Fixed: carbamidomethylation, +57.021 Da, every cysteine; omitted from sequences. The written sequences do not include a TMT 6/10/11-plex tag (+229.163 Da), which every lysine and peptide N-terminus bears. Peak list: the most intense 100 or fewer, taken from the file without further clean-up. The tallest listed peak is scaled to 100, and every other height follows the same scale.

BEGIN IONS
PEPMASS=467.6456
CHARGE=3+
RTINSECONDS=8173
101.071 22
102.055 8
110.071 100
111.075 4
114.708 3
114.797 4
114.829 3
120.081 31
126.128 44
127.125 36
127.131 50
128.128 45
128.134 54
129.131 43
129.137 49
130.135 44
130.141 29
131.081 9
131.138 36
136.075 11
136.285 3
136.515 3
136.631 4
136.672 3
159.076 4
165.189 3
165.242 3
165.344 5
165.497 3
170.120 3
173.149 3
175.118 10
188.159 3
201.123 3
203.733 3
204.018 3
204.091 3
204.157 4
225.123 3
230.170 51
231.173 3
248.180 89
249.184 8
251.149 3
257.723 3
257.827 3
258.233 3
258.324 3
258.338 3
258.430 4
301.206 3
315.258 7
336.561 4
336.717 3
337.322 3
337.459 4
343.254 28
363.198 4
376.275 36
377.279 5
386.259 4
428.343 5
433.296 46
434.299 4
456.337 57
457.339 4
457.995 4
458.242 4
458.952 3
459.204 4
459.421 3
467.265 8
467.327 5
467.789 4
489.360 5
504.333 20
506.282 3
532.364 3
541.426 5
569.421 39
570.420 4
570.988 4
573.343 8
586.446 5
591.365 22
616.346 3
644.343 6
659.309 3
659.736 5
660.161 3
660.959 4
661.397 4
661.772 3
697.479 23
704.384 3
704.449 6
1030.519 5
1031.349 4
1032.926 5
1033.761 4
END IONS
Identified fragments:
376.275: y1
433.296: y2
504.333: y3
591.365: y4
704.449: y5
343.254: b1
456.337: b2
569.421: b3
697.479: b4
315.258: a1
428.343: a2
541.426: a3
101.071: imm(Q)
230.170: tag ion
126.128: reporter ion
127.125: reporter ion
127.131: reporter ion
128.128: reporter ion
128.134: reporter ion
129.131: reporter ion
129.137: reporter ion
130.135: reporter ion
130.141: reporter ion
131.138: reporter ion
231.173: tag ion iso1
377.279: y1 iso1
434.299: y2 iso1
457.339: b2 iso1
570.420: b3 iso1
Rank 1: LLIQLSAGK, 99%
Modified residues: only the fixed ones; Precursor mass error: -1.3 ppm; Share of listed intensity explained: 62%; Organism: Mus musculus; Order taken from the database: none

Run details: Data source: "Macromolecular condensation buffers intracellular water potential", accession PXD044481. Species: Mus musculus. The sample: material: primary lung fibroblasts; tmt channels: control, hypoosmotic, hyperosmotic, low temperature, high temperature (duplicates) mixed in one run. Digestion: trypsin. The spectra come from Q Exactive, and fragmentation was by HCD.